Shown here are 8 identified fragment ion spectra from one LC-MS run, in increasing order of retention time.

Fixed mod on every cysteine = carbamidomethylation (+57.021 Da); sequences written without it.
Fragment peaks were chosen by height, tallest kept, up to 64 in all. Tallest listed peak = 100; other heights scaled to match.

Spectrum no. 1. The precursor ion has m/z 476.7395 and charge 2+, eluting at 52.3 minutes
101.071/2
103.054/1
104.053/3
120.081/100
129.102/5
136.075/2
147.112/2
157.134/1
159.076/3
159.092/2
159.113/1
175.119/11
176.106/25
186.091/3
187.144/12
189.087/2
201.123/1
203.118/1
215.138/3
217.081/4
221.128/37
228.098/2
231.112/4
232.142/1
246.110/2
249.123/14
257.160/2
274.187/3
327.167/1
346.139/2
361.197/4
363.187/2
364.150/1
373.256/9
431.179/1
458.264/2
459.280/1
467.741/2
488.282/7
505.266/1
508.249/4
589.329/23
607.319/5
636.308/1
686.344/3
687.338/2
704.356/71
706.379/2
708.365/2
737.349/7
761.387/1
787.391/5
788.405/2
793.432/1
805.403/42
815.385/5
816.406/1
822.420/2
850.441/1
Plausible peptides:
  FTDTDVVR (very high)
Precursor error: -1.8 ppm; Stretches of unproven order: none
Peak identities: 120.081 [imm(F)] | 175.119 [y1] | 189.087 [internal TD-CO] | 217.081 [internal TD] | 221.128 [a2] | 231.112 [b2-H2O] | 249.123 [b2] | 257.160 [y2-NH3] | 274.187 [y2] | 346.139 [b3-H2O] | 364.150 [b3] | 373.256 [y3] | 431.179 [internal DTDV] | 488.282 [y4] | 589.329 [y5] | 686.344 [y6-H2O] | 704.356 [y6] | 787.391 [y7-H2O] | 805.403 [y7]
Probably co-isolated: TGSVVFEGR (2+, m/z 476.24): 159.076 [b2] | 232.142 [y2] | 246.110 [b3] | 508.249 [y4] | 607.319 [y5] | 850.441 [y8]

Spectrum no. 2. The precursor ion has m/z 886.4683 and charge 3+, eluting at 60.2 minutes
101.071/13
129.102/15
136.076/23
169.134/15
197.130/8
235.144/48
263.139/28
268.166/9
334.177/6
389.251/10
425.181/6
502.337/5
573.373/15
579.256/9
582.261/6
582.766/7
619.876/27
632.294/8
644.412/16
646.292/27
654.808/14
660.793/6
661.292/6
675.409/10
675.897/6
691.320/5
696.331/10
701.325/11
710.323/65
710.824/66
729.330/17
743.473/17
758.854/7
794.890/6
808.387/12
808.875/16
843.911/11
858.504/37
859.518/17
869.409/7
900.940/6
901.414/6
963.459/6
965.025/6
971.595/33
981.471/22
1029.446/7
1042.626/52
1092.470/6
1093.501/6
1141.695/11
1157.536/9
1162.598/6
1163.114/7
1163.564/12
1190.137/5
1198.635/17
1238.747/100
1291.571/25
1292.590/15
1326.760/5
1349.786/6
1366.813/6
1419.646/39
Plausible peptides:
  VYAGSNHPHEAQQPVALDVAALNKK (very high)
Precursor error: +4.1 ppm; Taxon: Rhizobium johnstonii; Stretches of unproven order: V1-Y2, G4-H7, P8-H9, N23-K25
Peak identities: 101.071 [imm(Q)] | 129.102 [y1-H2O] | 136.076 [imm(Y)] | 169.134 [internal PV-CO] | 197.130 [internal PV] | 235.144 [a2] | 263.139 [b2] | 268.166 [internal PVA] | 334.177 [b3] | 389.251 [y3] | 502.337 [y4] | 573.373 [y5] | 582.261 [b11 2+] | 582.766 [b11 2+ M+1] | 619.876 [y12 2+] | 644.412 [y6] | 646.292 [b12 2+] | 691.320 [internal PHEAQQ] | 701.325 [b13-H2O 2+] | 710.323 [b13 2+] | 710.824 [b13 2+ M+1] | 729.330 [b7] | 743.473 [y7] | 758.854 [b14 2+] | 808.387 [b15 2+] | 843.911 [b16 2+] | 858.504 [y8] | 963.459 [b9] | 965.025 [y18 2+] | 971.595 [y9] | 1042.626 [y10] | 1092.470 [b10] | 1141.695 [y11] | 1162.598 [y22 2+] | 1238.747 [y12] | 1291.571 [b12] | 1349.786 [y13-NH3] | 1366.813 [y13] | 1419.646 [b13]

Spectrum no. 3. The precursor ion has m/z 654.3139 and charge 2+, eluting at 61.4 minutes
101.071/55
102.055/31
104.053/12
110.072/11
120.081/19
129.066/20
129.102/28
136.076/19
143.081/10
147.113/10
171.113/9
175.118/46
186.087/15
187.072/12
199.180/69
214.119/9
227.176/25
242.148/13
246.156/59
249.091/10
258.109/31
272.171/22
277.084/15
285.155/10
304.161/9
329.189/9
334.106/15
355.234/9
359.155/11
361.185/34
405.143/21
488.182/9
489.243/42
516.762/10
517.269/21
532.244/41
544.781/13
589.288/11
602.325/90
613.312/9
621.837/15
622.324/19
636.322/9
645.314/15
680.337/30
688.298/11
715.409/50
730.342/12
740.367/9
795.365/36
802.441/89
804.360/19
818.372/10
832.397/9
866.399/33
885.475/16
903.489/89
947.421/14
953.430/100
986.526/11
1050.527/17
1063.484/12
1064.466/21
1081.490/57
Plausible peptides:
  AGEM(+15.99)TSILQDAR (very high)
Precursor error: -4.2 ppm; Stretches of unproven order: A1-G2
Peak identities: 101.071 [a2] | 102.055 [imm(E)] | 104.053 [imm(M)] | 129.066 [b2] | 175.118 [y1] | 187.072 [internal GE] | 199.180 [internal IL-CO] | 227.176 [internal IL] | 242.148 [internal LQ] | 246.156 [y2] | 249.091 [internal M(+15.99)T] | 258.109 [b3] | 277.084 [internal EM(+15.99)] | 334.106 [internal GEM(+15.99)] | 355.234 [internal ILQ] | 361.185 [y3] | 405.143 [b4] | 488.182 [b5-H2O] | 489.243 [y4] | 516.762 [y9-H2O 2+] | 602.325 [y5] | 645.314 [precursor-H2O 2+] | 688.298 [b7-H2O] | 715.409 [y6] | 802.441 [y7] | 885.475 [y8-H2O] | 903.489 [y8] | 986.526 [y9-CH4SO] | 1050.527 [y9]

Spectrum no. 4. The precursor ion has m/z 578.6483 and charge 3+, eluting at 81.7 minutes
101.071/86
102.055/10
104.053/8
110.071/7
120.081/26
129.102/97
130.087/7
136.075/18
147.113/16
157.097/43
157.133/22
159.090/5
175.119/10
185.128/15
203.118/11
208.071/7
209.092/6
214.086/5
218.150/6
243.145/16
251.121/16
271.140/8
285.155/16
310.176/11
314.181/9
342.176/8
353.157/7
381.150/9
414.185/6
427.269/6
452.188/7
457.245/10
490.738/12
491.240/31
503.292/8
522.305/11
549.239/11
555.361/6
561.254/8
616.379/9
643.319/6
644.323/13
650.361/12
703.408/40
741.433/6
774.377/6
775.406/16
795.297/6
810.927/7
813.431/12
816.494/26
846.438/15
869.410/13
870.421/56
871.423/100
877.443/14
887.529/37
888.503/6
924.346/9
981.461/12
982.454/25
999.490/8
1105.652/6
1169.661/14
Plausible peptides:
  LAGEGHPIIPVM(+15.99)LGDAK (high)
Precursor error: +2.8 ppm; Stretches of unproven order: G3-H6, P7-I8, P10-D15
Peak identities: 102.055 [imm(E)] | 104.053 [imm(M)] | 110.071 [imm(H)] | 129.102 [y1-H2O] | 130.087 [y1-NH3] | 147.113 [y1] | 157.133 [a2] | 185.128 [b2] | 218.150 [y2] | 644.323 [b7-H2O] | 775.406 [b8] | 810.927 [y16 2+] | 846.438 [y8] | 888.503 [b9] | 1169.661 [y11]
Probably co-isolated: GGGVALSLTNIR (2+, m/z 579.34): 175.119 [y1] | 271.140 [b4] | 342.176 [b5] | 503.292 [y4] | 616.379 [y5] | 703.408 [y6] | 816.494 [y7] | 887.529 [y8]

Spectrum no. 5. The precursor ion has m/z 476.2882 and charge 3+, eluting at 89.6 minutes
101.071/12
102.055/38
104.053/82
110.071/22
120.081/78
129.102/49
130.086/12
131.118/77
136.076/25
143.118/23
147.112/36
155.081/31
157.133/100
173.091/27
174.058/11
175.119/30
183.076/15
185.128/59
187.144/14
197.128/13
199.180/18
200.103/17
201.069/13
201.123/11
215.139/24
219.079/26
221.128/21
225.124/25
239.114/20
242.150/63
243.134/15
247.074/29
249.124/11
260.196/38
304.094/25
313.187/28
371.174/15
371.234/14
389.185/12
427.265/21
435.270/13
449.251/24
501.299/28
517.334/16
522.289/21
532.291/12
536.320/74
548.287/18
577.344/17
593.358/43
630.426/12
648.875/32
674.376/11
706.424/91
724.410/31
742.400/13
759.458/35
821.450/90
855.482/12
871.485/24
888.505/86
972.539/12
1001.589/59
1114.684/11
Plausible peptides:
  IQAIIEEIKELK (very high)
Precursor error: -1.1 ppm; Stretches of unproven order: I1-Q2, K9-E10
Peak identities: 101.071 [imm(Q)] | 102.055 [imm(E)] | 129.102 [y1-H2O] | 130.086 [y1-NH3] | 147.112 [y1] | 225.124 [b2-NH3] | 242.150 [b2] | 260.196 [y2] | 313.187 [b3] | 371.234 [y3-H2O] | 501.299 [y8 2+] | 517.334 [y4] | 593.358 [y10 2+] | 630.426 [y5] | 648.875 [y11-NH3 2+] | 759.458 [y6] | 871.485 [y7-NH3] | 888.505 [y7] | 1001.589 [y8] | 1114.684 [y9]

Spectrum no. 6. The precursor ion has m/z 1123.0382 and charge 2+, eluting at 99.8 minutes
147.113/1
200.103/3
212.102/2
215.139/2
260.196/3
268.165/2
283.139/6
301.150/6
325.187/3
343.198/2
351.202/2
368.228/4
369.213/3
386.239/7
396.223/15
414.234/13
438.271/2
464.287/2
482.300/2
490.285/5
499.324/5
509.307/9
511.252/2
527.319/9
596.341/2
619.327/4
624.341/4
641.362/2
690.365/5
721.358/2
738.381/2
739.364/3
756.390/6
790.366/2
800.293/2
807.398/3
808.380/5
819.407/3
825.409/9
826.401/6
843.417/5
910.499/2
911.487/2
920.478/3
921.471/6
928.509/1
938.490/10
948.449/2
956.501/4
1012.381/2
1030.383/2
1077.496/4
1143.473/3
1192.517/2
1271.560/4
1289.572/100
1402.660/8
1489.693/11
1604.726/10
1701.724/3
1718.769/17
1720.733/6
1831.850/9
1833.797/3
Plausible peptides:
  AGATLLNDSIPDEEEAETELK (very high)
Precursor error: -1.2 ppm; Stretches of unproven order: A1-A3, T18-E19
Peak identities: 147.113 [y1] | 200.103 [b3] | 215.139 [internal TL] | 260.196 [y2] | 283.139 [b4-H2O] | 301.150 [b4] | 343.198 [internal GATL] | 386.239 [a5] | 396.223 [b5-H2O] | 414.234 [b5] | 490.285 [y4] | 499.324 [a6] | 509.307 [b6-H2O] | 527.319 [b6] | 619.327 [y5] | 624.341 [b7-NH3] | 641.362 [b7] | 690.365 [y6] | 738.381 [b8-H2O] | 739.364 [b8-NH3] | 756.390 [b8] | 819.407 [y7] | 825.409 [b9-H2O] | 826.401 [b9-NH3] | 843.417 [b9] | 928.509 [a10] | 938.490 [b10-H2O] | 948.449 [y8] | 956.501 [b10] | 1077.496 [y9] | 1192.517 [y10] | 1271.560 [y11-H2O] | 1289.572 [y11] | 1402.660 [y12] | 1489.693 [y13] | 1604.726 [y14] | 1701.724 [y15-NH3] | 1718.769 [y15] | 1831.850 [y16]

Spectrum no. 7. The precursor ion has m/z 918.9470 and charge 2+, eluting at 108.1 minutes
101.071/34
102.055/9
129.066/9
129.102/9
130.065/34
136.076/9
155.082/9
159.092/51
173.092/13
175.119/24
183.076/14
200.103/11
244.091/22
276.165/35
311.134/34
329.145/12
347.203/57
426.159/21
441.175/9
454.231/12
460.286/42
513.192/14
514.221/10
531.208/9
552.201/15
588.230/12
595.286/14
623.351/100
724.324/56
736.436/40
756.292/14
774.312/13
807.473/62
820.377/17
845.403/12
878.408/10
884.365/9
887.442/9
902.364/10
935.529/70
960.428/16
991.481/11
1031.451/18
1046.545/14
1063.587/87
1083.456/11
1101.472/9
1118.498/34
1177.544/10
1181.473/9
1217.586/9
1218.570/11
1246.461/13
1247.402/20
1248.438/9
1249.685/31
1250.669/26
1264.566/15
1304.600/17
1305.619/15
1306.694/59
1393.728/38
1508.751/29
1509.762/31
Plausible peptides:
  EAQDSGWQQAIYLATR (very high)
Precursor error: -0.4 ppm; Taxon: Rhizobium johnstonii; Stretches of unproven order: E1-Q3
Peak identities: 101.071 [imm(Q)] | 102.055 [a1] | 136.076 [imm(Y)] | 159.092 [imm(W)] | 173.092 [a2] | 175.119 [y1] | 183.076 [b2-H2O] | 200.103 [internal AQ] | 244.091 [internal QD] | 276.165 [y2] | 311.134 [b3-H2O] | 329.145 [b3] | 347.203 [y3] | 426.159 [b4-H2O] | 460.286 [y4] | 513.192 [b5-H2O] | 531.208 [b5] | 588.230 [b6] | 623.351 [y5] | 736.436 [y6] | 756.292 [b7-H2O] | 774.312 [b7] | 807.473 [y7] | 884.365 [b8-H2O] | 902.364 [b8] | 935.529 [y8] | 1063.587 [y9] | 1083.456 [b10-H2O] | 1101.472 [b10] | 1249.685 [y10] | 1306.694 [y11] | 1393.728 [y12] | 1508.751 [y13] | 1509.762 [y13 M+1]

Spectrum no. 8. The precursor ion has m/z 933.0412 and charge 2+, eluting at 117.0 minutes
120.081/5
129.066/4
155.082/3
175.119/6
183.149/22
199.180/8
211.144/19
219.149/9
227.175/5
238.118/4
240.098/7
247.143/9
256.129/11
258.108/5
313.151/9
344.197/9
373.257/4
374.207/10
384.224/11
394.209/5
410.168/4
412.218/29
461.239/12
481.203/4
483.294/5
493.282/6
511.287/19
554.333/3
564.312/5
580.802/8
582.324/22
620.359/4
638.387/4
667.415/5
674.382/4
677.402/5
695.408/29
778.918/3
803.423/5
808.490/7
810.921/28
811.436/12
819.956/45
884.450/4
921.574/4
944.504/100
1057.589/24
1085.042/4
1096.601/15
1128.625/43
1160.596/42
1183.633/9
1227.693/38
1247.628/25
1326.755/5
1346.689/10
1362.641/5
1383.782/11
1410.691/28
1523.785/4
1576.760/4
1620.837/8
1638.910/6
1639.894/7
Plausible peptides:
  LLPGTGVVAIPETVELTR (high)
Precursor error: +0.5 ppm; Stretches of unproven order: P3-T5, P11-T17
Peak identities: 175.119 [y1] | 199.180 [a2] | 227.175 [b2] | 238.118 [internal PGT-H2O] | 256.129 [internal PGT] | 313.151 [internal PGTG] | 412.218 [internal PGTGV] | 511.287 [internal PGTGVV] | 638.387 [b7] | 808.490 [b9] | 811.436 [y16-NH3 2+] | 819.956 [y16 2+] | 921.574 [b10] | 944.504 [y8] | 1057.589 [y9] | 1128.625 [y10] | 1227.693 [y11] | 1326.755 [y12] | 1383.782 [y13] | 1638.910 [y16]
Probably co-isolated: VFPIYSPM(+15.99)IESVDVVR (2+, m/z 933.99): 247.143 [b2] | 344.197 [b3] | 373.257 [y3] | 674.382 [y6] | 803.423 [y7] | 1160.596 [y10] | 1247.628 [y11] | 1410.691 [y12] | 1523.785 [y13] | 1620.837 [y14]

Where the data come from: The sample was digested using trypsin. MS instrument: Orbitrap Exploris 480 | fragmentation: HCD.